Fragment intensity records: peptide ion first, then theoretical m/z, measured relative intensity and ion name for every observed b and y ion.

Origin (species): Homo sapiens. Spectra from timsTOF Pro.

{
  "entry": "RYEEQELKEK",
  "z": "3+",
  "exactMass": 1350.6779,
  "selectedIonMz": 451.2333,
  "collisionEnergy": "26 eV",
  "mz": [948.44,774.44,706.32,646.38,603.29,578.26,452.24,449.21,404.25,320.17],
  "rel_int": [66,26,94,70,72,58,96,64,71,100],
  "ann": ["b7","y6","b5","y5","b9^2","b4","y7^2","b3","y3","b2"]
}

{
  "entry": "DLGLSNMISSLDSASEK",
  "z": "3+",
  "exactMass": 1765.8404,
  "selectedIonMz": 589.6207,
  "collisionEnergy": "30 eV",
  "mz": [1167.56,1036.52,1018.49,923.43,844.42,836.40,749.37,731.34,636.28,600.30,521.26,486.26,434.22,399.22,286.14,276.16],
  "rel_int": [26,24,38,62,37,41,30,39,100,30,35,47,29,45,78,48],
  "ann": ["y11","y10","b10","y9","b8","y8","y7","b7","y6","b6","y5","b5","y4","b4","b3","y2"]
}

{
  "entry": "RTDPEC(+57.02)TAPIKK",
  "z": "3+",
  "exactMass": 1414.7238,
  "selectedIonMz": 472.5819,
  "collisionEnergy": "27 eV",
  "mz": [817.46,657.43,599.28,571.27,556.38,485.34,473.75,470.24,373.18],
  "rel_int": [21,45,53,40,93,64,34,100,38],
  "ann": ["y7","y6","b5","b10^2","y5","y4","y8^2","b4","b3"]
}

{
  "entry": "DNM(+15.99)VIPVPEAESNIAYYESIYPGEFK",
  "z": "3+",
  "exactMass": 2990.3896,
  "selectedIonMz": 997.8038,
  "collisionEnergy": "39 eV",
  "mz": [1412.64,940.48,853.45,785.39,740.36,686.32,589.27,577.30,476.18,423.22,377.11],
  "rel_int": [27,79,64,72,59,45,100,79,100,76,81],
  "ann": ["b13","y8","y7","b7","y6","b6","b5","y5","b4","y3","b3"]
}

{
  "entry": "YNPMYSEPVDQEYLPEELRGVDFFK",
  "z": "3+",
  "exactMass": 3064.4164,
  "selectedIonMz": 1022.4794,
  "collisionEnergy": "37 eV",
  "mz": [1394.66,1346.14,1280.62,1255.58,1199.08,1155.57,1091.05,1081.47,992.99,935.47,885.34,871.44,868.47,756.30,725.39,669.27,668.85,556.28,506.21,441.25,375.17,278.11],
  "rel_int": [41,22,40,27,27,30,100,22,30,51,20,23,36,27,46,66,50,56,17,29,29,49],
  "ann": ["y23^2","y22^2","y21^2","b21^2","y20^2","y19^2","y18^2","b9","y16^2","y15^2","b7","y14^2","y7","b6","y12^2","b5","y11^2","y4","b4","y3","b3","b2"]
}

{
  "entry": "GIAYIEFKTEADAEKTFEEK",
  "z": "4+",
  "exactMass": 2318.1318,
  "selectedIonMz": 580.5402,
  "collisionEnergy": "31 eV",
  "mz": [1397.64,1296.60,1096.52,981.49,957.98,957.97,910.45,901.43,781.41,763.37,699.33,653.31,584.28,552.27,518.30,405.21,405.20,391.21,276.16],
  "rel_int": [42,46,50,26,70,51,47,79,39,87,92,85,66,76,71,100,92,66,93],
  "ann": ["y12","y11","y9","y8","b17^2","y16^2","y7","y15^2","y6","y13^2","y12^2","y5","y10^2","y4","b5","b4","y3","y6^2","y2"]
}

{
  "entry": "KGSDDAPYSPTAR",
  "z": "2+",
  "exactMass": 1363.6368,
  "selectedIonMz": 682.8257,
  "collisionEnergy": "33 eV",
  "mz": [1092.50,1018.45,977.47,862.44,791.40,574.25,531.29,503.21,444.26],
  "rel_int": [30,27,44,32,100,66,38,71,62],
  "ann": ["y10","b10","y9","y8","y7","b6","y5","b5","y4"]
}